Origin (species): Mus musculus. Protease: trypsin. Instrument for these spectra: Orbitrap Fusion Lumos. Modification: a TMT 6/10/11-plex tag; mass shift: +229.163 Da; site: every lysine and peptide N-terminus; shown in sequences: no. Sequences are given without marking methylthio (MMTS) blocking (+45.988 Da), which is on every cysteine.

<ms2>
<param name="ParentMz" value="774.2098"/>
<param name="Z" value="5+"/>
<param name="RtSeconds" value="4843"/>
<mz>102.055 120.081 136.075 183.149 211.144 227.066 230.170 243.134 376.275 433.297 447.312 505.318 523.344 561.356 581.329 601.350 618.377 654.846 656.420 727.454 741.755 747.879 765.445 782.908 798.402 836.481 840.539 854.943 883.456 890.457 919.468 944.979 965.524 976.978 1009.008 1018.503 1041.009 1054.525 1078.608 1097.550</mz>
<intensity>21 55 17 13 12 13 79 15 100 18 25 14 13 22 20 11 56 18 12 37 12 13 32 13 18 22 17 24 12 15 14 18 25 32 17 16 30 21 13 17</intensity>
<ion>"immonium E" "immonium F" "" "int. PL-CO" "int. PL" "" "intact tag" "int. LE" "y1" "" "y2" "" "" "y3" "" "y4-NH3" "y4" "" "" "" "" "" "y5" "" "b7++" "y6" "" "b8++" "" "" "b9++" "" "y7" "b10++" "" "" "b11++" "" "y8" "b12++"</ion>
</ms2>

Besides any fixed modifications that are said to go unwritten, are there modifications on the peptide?
Yes (phosphorylation on S2 and phosphorylation on T7).

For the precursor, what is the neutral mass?
The neutral mass is 3866.013 Da, from (m/z − 1.00728) × 5.

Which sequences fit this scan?
DS[+79.9663]KMKGT[+79.9663]LEDQIISANPLLEAFGNAK [98%]

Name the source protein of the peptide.
Myosin-3 (Myh3, P13541), residues 210 to 235.

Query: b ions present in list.
b7, b8, b9, b10, b11 and b12.

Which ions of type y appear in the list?
y1, y2, y3, y4, y5, y6, y7 and y8.